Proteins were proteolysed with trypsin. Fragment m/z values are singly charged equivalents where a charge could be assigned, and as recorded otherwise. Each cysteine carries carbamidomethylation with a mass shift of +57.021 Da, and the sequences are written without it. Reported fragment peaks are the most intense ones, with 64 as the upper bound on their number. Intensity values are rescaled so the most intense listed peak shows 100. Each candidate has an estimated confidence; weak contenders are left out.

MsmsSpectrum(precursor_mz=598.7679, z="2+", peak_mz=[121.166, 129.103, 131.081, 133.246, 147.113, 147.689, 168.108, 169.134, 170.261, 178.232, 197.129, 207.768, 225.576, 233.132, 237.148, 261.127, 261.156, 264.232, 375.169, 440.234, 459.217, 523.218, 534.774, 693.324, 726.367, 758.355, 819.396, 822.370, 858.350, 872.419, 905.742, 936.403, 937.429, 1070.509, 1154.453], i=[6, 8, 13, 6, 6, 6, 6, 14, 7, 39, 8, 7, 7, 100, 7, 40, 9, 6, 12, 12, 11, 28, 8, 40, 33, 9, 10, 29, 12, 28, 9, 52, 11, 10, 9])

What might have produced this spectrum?
M(+15.99)LNEGLDM(+15.99)NK - 99%

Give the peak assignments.
y1-H2O: 129.103
y1: 147.113
b2-CH4SO: 197.129
a2: 233.132
b2: 261.127
y2: 261.156
b3: 375.169
y4-CH4SO: 459.217
y4: 523.218
y6: 693.324
y7: 822.370
y8: 936.403

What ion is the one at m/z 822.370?
The annotation at m/z 822.370 is y7, which stands for the last 7 residues (EGLDMNK), charge 1+.